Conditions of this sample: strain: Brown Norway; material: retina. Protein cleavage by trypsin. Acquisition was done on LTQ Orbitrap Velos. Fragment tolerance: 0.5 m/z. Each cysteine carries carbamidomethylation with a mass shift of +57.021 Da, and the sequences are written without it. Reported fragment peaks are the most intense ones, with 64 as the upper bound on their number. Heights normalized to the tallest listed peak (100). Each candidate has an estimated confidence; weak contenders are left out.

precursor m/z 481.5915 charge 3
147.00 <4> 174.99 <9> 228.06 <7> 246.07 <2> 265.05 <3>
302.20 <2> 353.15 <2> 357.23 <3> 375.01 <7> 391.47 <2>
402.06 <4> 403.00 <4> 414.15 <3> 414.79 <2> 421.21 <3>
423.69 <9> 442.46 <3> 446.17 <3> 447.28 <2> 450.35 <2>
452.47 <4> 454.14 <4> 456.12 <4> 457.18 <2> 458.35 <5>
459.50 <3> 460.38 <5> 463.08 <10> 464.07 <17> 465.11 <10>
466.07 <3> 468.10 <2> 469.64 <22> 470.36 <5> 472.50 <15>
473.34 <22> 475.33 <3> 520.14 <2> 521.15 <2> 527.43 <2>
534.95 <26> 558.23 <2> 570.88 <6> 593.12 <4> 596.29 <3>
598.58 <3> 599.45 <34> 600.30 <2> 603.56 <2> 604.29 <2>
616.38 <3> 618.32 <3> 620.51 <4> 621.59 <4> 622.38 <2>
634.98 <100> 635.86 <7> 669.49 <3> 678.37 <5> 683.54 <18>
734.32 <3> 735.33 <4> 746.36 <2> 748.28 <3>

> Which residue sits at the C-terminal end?
K, that is, lysine.

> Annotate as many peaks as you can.
b2 174.99; b3 246.07; b4 375.01; y11^3 423.69; y8-H2O^2 or y8-NH3^2 469.64; y9^2 534.95; y10^2 599.45; b6 616.38; y11^2 634.98

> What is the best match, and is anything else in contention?
SSAEIQPAEQVRK (0.99)

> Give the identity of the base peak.
For m/z 634.98, the assignment is y11^2: the last 11 residues (AEIQPAEQVRK), charge 2+.

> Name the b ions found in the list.
b2, b3, b4 and b6.

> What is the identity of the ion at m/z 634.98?
m/z 634.98 is assigned as y11^2, that is, the last 11 residues (AEIQPAEQVRK), charge 2+.